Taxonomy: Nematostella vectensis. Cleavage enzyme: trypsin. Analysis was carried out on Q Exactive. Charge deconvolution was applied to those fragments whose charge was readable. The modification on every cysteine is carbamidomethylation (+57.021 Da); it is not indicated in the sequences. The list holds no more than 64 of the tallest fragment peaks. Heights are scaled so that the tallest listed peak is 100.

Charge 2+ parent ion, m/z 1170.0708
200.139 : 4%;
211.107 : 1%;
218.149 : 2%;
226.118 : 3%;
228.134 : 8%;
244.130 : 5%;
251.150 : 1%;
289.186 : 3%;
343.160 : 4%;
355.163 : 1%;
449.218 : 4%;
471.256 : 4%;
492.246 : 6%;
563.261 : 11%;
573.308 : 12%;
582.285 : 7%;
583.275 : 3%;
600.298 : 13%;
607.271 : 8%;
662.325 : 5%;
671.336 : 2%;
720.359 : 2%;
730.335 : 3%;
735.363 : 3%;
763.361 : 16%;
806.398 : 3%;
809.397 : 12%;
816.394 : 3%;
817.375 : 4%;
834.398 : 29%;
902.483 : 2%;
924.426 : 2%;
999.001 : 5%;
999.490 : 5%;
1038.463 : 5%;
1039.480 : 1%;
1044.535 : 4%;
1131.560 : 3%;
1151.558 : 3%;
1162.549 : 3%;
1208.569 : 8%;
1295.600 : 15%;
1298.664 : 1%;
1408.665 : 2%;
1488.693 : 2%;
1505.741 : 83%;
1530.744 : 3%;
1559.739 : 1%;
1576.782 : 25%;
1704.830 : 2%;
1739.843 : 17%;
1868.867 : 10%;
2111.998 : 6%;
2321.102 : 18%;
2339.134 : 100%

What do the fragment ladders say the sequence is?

The neutral mass calculated from the precursor m/z 1170.0708 and charge 2+ is 2338.127 Da.

y series, reading in from the C-terminus, initial value water plus a proton (19.018):
y2 218.149: +199.131 = a gap that may be A + K (this step gives no order)
y3 289.186: +71.037 = A
y4 449.218: +160.032 = C(+57.02)
y5 563.261: +114.043 = N
y6 662.325: +99.064 = V
y7 809.397: +147.072 = F
y8 924.426: +115.029 = D
y9 1038.463: +114.037 = N
y10 1151.558: +113.095 = L/I
y11 1208.569: +57.011 = G
y12 1295.600: +87.031 = S
y14 1505.741: +210.141 = a gap that may be L/I + P (this step gives no order)
y15 1576.782: +71.041 = A
y16 1739.843: +163.061 = Y
y17 1868.867: +129.024 = E
y19 2111.998: +243.131 = a gap that may be D + K, or R + S (this step gives no order)
Beyond the last y ion, up to the whole peptide (MH+): 227.14 = a gap that may be A + R, or L/I + N, or Q + V (this step gives no order)

b series, N-terminal residue first, counted from a proton (1.007):
b2 228.134: +227.127 = a gap that may be A + R, or L/I + N, or Q + V (this step gives no order)
b3 343.160: +115.026 = D
b4 471.256: +128.096 = K
b5 600.298: +129.042 = E
b6 763.361: +163.063 = Y
b7 834.398: +71.037 = A
b9 1044.535: +210.137 = a gap that may be L/I + P (this step gives no order)
b10 1131.560: +87.025 = S
b ion 1530.744: +399.184 = an unassigned stretch

Putting the steps together: <227.127>DKEYA<210.137>SGLNDFVNCA<199.131>. This is not a full sequence. Mass does not tell L from I, so L stands for either.

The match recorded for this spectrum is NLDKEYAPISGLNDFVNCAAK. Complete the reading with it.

The gap of 227.127 is NL, calculated 227.127.
The gap of 210.137 is PI, calculated 210.137.
The gap of 199.131 is AK, calculated 199.132.
Peptide mass: 2338.126 Da (calculated).

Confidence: 99%
Interpreted peaks: {"200.139": "a2", "211.107": "b2-NH3", "218.149": "y2", "228.134": "b2", "244.130": "internal-DK", "289.186": "y3", "343.160": "b3", "449.218": "y4", "471.256": "b4", "492.246": "internal-KEYA", "563.261": "y5", "582.285": "b5-H2O", "583.275": "b5-NH3", "600.298": "b5", "662.325": "y6", "735.363": "a6", "763.361": "b6", "806.398": "a7", "809.397": "y7", "816.394": "b7-H2O", "817.375": "b7-NH3", "834.398": "b7", "924.426": "y8", "999.001": "y18^2+", "1038.463": "y9", "1044.535": "b9", "1131.560": "b10", "1151.558": "y10", "1208.569": "y11", "1295.600": "y12", "1505.741": "y14", "1530.744": "b14", "1559.739": "y15-NH3", "1576.782": "y15", "1739.843": "y16", "1868.867": "y17", "2111.998": "y19", "2339.134": "p"}